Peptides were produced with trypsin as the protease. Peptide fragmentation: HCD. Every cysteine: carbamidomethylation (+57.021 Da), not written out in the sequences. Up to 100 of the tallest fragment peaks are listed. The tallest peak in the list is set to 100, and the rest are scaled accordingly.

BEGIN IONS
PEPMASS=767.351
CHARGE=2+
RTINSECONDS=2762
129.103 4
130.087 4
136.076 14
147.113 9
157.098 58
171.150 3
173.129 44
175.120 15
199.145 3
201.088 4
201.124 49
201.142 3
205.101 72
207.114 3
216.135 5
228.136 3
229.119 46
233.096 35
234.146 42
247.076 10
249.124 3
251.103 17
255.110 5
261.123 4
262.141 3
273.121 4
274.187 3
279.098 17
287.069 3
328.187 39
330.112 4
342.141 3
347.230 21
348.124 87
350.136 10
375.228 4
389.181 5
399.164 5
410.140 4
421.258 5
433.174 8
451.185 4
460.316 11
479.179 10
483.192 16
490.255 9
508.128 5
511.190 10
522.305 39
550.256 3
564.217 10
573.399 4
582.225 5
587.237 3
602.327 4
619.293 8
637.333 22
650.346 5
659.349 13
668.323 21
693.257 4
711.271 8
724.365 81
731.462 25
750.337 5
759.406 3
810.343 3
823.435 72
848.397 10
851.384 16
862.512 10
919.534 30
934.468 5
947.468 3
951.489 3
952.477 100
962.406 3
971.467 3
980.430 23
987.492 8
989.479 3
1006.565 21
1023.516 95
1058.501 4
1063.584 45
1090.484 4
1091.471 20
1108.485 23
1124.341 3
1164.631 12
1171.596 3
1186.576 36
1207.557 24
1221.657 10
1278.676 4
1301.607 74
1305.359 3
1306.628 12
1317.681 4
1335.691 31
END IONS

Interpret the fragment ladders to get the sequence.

The precursor is at m/z 767.351, its charge is 2+, and its neutral mass is 1532.687 Da.

y series, reading in from the C-terminus, initial value water plus a proton (19.018):
y1 175.120: +156.102 = R
y2 274.187: +99.067 = V
y3 421.258: +147.071 = F
y4 522.305: +101.047 = T
y5 637.333: +115.028 = perhaps D
y6 724.365: +87.032 = S
y7 823.435: +99.070 = V
y8 952.477: +129.042 = E
y9 1023.516: +71.039 = A
y10 1186.576: +163.060 = Y
y11 1301.607: +115.031 = D
Delta mass, final y ion to intact peptide (MH+): 232.09 = a gap that could be M + T

Reading the b ions from the N-terminus, with a proton (1.007) as the start:
b2 233.096: +232.089 = a gap that could be M + T
b3 348.124: +115.028 = D
b4 511.190: +163.066 = Y
b5 582.225: +71.035 = A
b6 711.271: +129.046 = E
b7 810.343: +99.072 = V

Reading, N- to C-terminus: [gap 232.089]DYAEVS[gap 115.028]TFVR (unresolved stretches are given as masses).

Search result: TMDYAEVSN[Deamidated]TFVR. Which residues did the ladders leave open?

TM weighs 232.088, for the gap of 232.089.
N[Deamidated] weighs 115.027, for the gap of 115.028.
The whole peptide comes to 1532.682 Da, against 1532.687 measured.

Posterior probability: 0.99
Fragment ions:
* 136.076 = imm. Y
* 175.120 = y1
* 201.088 = AE internal
* 201.124 = EV-CO internal
* 205.101 = a2
* 229.119 = EV internal
* 233.096 = b2
* 247.076 = MD internal
* 249.124 = TF internal
* 251.103 = DY-CO internal
* 274.187 = y2
* 279.098 = DY internal
* 330.112 = b3-H2O
* 348.124 = b3
* 350.136 = DYA internal
* 410.140 = MDY internal
* 421.258 = y3
* 451.185 = SN[Deamidated]TF internal
* 479.179 = DYAE internal
* 483.192 = a4
* 511.190 = b4
* 522.305 = y4
* 564.217 = b5-H2O
* 582.225 = b5
* 637.333 = y5
* 693.257 = b6-H2O
* 711.271 = b6
* 724.365 = y6
* 810.343 = b7
* 823.435 = y7
* 934.468 = y8-H2O
* 952.477 = y8
* 1023.516 = y9
* 1186.576 = y10
* 1301.607 = y11